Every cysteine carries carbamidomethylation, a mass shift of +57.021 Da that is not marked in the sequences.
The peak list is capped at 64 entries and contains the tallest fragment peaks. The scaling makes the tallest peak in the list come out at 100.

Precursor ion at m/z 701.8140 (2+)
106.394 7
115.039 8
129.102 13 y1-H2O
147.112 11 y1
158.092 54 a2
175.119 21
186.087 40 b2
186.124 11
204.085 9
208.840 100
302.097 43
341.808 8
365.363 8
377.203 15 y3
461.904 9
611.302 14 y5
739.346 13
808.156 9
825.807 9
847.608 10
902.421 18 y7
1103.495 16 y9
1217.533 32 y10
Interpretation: NANSNYQYATEK 99%
Modified residues: none | Mass error: -1.9 ppm | Matched intensity: 45% | Backbone bonds with an ion: 6 of 11 | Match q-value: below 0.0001 | Organism: Liquorilactobacillus hordei

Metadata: Conditions of this sample: organism: Liquorilactobacillus hordei; strain: TMW 1.1822; material: whole culture cells; treatment: none (single culture); time: 10 hour; medium: water kefir medium. Enzymatic digestion was performed using trypsin. For these measurements the instrument was Q Exactive HF and fragmentation was done by HCD.